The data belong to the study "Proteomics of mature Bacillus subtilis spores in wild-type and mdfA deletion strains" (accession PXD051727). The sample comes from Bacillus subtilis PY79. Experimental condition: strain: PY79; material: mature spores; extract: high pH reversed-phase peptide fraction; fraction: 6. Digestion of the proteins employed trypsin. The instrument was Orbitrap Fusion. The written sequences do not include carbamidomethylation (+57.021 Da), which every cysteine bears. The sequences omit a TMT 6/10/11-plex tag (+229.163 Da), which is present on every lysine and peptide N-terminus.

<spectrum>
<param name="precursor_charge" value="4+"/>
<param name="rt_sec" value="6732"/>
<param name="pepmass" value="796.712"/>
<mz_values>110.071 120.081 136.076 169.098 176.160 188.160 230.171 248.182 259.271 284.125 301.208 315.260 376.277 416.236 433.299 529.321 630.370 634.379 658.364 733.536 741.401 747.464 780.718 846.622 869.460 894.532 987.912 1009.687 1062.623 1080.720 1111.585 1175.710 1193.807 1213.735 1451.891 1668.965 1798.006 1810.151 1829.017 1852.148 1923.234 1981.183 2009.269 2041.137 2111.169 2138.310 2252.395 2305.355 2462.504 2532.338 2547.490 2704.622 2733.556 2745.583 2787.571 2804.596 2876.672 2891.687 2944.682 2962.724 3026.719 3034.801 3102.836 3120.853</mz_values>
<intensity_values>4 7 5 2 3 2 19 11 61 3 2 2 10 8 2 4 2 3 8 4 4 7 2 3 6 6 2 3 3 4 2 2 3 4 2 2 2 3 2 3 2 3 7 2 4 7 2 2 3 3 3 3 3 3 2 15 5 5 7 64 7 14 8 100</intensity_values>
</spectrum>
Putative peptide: ADLEM(+15.99)QIESLKEELAYLKK
Confidence: fairly confident, 90%
Explained intensity: 24%
Source protein: Keratin, type I cytoskeletal 14 (KRT14, P02533)
Residues: 233-251
Observed mass: 3182.819 Da
Order not fixed by the main ion series: M5-I7, S9-K11
Fragment matches: {"whole tag": 230.171, "y1": 376.277, "b2": 416.236, "b4": 658.364, "y11": 2009.269, "y12": 2138.310, "b6-CH4SO": 869.460, "immonium Y": 136.076, "y2": 733.536, "b15-CH4SO": 2111.169, "b3": 529.321, "y5": 1080.720, "b5-CH4SO": 741.401, "y17-CH4SO": 2704.622, "y4": 1009.687, "y15-CH4SO": 2462.504, "y6": 1193.807, "y3": 846.622, "a4": 630.370, "y8": 1451.891, "b11-CH4SO": 1668.965, "b1": 301.208, "b8-CH4SO": 1111.585, "b12-CH4SO": 1798.006, "precursor-CH4SO++++": 780.718}